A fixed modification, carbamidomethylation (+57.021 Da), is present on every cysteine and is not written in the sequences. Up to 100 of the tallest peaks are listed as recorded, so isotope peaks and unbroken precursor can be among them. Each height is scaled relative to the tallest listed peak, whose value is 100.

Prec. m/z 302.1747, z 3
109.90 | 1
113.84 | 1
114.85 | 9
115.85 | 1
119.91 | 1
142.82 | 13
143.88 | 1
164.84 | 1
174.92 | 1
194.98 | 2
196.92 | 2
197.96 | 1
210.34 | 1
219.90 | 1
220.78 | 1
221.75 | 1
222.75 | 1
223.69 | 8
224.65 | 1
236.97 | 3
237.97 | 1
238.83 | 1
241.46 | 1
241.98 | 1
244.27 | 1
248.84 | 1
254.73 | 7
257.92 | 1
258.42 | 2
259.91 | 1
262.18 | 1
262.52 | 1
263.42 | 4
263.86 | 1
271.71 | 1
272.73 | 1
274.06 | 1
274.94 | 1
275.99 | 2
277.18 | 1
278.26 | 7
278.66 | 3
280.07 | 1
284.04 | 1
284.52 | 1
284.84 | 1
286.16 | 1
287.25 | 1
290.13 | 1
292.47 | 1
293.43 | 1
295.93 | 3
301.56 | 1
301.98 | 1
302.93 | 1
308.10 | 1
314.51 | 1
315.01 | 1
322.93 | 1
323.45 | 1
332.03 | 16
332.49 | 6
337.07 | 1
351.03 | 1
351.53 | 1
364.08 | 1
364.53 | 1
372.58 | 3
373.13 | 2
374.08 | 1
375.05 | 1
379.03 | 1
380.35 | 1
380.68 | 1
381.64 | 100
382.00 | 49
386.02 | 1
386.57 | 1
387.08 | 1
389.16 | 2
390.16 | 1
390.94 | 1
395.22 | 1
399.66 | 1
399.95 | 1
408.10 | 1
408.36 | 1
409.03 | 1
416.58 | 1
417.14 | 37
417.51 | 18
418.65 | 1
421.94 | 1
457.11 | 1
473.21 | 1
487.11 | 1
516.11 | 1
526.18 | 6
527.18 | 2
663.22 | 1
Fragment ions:
mz,ion
114.85,a2
142.82,b2
258.42,b5++
263.42,y4++
278.66,y7+++
332.03,y5++
372.58,y6-H2O++
381.64,y6++
389.16,y3
390.16,y3 iso1
417.14,y7++
526.18,y4
527.18,y4 iso1
Ranking:
1. AAVHHLTR (prob. 99%)
Mods: none
Molecular formula: C39H65N15O10
Theoretical neutral mass: 903.5039 Da
Error: -1.8 ppm
Intensity explained: 58%
Residues whose order the peaks leave open: L6-R8

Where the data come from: The sample under study is from Rhizobium cf. leguminosarum. Conditions of this sample: material: whole cell lysate; treatment: sulfoquinovose. The protease used was trypsin. Fragmentation by CID; spectra measured on LTQ Orbitrap Elite. Fragments were measured at unit resolution, so match them within 0.5 m/z.